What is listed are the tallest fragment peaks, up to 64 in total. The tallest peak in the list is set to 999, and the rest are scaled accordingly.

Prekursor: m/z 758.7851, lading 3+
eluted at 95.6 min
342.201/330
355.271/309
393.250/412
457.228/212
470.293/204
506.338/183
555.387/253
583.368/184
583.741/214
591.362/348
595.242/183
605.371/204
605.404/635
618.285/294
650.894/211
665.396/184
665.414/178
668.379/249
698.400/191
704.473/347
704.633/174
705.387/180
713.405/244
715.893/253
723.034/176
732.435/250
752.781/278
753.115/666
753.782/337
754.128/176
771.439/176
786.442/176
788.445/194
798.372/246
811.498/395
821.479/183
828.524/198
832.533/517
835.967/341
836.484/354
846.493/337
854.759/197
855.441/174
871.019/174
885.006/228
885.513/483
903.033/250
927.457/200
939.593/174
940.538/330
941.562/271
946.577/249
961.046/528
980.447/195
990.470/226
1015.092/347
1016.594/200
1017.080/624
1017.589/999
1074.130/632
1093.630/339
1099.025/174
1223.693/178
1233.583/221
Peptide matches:
* KLIDLLDKLEFNQVVIFVK (confidence 0.99)
Modified residues: none; Error: -2.8 ppm; Intensity explained: 51%; Cleavages seen: 14 of 18; Measured neutral mass: 2273.333 Da
Peak assignments: 342.201 = internal-LID | 355.271 = b3 | 393.250 = y3 | 457.228 = internal-DLLD | 470.293 = b4 | 506.338 = y4 | 591.362 = b10++ | 605.404 = y5 | 668.379 = y11++ | 704.473 = y6 | 713.405 = b12-NH3++ | 732.435 = y12++ | 752.781 = p-H2O+++ | 753.115 = p-NH3+++ | 811.498 = b7 | 832.533 = y7 | 846.493 = y14++ | 885.006 = b15++ | 903.033 = y15++ | 939.593 = b8 | 941.562 = b16++ | 946.577 = y8 | 1015.092 = b17++ | 1017.080 = y17++ | 1017.589 = y17++ isotope | 1093.630 = y9

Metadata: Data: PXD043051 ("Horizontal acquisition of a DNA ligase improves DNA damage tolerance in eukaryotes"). Sample species: Adineta vaga. Sample details: material: whole animal soluble protein extract. Protein cleavage by trypsin. Acquired on timsTOF Pro.